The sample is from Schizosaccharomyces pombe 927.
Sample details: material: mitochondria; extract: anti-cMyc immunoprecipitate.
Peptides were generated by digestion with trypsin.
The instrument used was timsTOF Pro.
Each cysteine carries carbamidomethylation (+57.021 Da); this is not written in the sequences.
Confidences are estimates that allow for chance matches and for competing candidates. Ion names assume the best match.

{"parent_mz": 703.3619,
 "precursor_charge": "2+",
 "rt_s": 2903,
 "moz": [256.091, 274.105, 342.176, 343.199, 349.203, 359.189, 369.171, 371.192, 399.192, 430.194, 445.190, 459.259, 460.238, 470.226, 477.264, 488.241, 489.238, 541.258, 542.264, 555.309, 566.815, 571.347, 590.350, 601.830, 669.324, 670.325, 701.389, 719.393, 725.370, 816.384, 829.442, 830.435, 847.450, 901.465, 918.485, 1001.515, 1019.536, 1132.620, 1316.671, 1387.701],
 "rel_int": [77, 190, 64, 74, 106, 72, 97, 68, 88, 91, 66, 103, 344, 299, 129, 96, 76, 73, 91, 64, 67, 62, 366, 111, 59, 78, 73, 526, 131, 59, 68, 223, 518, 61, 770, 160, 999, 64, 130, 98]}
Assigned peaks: 349.203: y3, 477.264: y4, 590.350: y5, 719.393: y6, 847.450: y7, 918.485: y8, 1019.536: y9, 1132.620: y10, 566.815: y10 2+, 274.105: b3, 488.241: b5, 816.384: b8, 459.259: y4-H2O, 460.238: y4-NH3, 701.389: y6-H2O, 829.442: y7-H2O, 830.435: y7-NH3, 901.465: y8-NH3, 1001.515: y9-H2O, 1316.671: y12-H2O, 256.091: b3-H2O, 369.171: b4-H2O, 470.226: b5-H2O, 541.258: b6-H2O, 669.324: b7-H2O, 343.199: int(LQT), 371.192: int(QEL), 430.194: int(TAQE)
Best hit: ADSLTAQELQTTK (confidence 0.99)
Modifications: none; Error: -0.3 ppm; Matched intensity: 85%; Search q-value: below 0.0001; Source protein: Septin homolog spn3 (spn3, P48008); Position in protein: 163-175; Measured neutral mass: 1404.709 Da